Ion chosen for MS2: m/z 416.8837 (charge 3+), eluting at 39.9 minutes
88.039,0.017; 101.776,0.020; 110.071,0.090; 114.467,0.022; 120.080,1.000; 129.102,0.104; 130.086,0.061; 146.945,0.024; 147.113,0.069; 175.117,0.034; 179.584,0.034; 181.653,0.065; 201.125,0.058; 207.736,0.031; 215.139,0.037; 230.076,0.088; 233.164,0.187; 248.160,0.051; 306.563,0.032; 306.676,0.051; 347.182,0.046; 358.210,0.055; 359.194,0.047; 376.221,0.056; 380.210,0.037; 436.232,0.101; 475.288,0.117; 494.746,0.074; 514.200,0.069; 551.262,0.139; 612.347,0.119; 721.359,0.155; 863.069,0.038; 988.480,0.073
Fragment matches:
mz,ion
147.113,y1+
248.160,y2+
376.221,y3+
475.288,y4+
612.347,y5+
306.676,y5++
380.210,y6++
988.480,y8+
494.746,y8++
129.102,y1-H2O+
130.086,y1-NH3+
358.210,y3-H2O+
359.194,y3-NH3+
233.164,a2+
230.076,internal DN
514.200,internal DNFH
88.039,imm(D)
110.071,imm(H)
120.080,imm(F)
First choice: FLDNFHVQTK
Posterior probability: 0.99
Mods: none | Chemical formula: C58H85N15O16 | Monoisotopic mass: 1247.6299 Da | Bonds covered: 7 of 9 | Measured neutral mass: 1247.629 Da

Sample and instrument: This one is from Arabidopsis thaliana. Seedling protein extract pulled down with GFP-Trap agarose, on-bead trypsin digestion, C18 ZipTip desalting, LC-MS/MS on Orbitrap Eclipse. Experimental condition: material: seedlings; time: 1 week old; genotype: wild type; treatment: GFP-Trap pull-down; extract: GFP-Trap immunoprecipitate, on-bead digest. The peptides result from digestion with trypsin. Fragmentation: HCD; instrument: Orbitrap Eclipse.